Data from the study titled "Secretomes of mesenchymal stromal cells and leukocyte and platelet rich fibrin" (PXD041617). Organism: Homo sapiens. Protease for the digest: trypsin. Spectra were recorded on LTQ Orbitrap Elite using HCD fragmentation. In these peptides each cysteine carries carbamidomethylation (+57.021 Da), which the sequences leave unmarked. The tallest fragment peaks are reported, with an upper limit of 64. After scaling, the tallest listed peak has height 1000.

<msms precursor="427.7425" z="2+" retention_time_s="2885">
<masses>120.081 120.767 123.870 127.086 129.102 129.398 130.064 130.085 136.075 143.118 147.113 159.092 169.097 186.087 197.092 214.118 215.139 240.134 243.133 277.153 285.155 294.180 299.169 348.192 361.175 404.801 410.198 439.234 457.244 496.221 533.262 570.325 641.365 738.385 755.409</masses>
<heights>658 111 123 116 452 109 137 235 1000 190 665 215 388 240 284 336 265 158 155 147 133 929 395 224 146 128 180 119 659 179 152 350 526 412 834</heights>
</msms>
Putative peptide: VNAIYFK (50%); VNALYFK (50%)
Leucine and isoleucine cannot be told apart here.
Fragment matches (best match): [(120.081, "Imm-F"), (129.102, "y1-H2O"), (130.085, "y1-NH3"), (136.075, "Imm-Y"), (147.113, "y1"), (186.087, "int. NA"), (197.092, "b2-NH3"), (214.118, "b2"), (277.153, "y2-NH3"), (285.155, "b3"), (294.180, "y2"), (299.169, "int. NAI"), (348.192, "int. AIY"), (439.234, "y3-H2O"), (457.244, "y3"), (570.325, "y4"), (641.365, "y5"), (738.385, "y6-NH3"), (755.409, "y6")]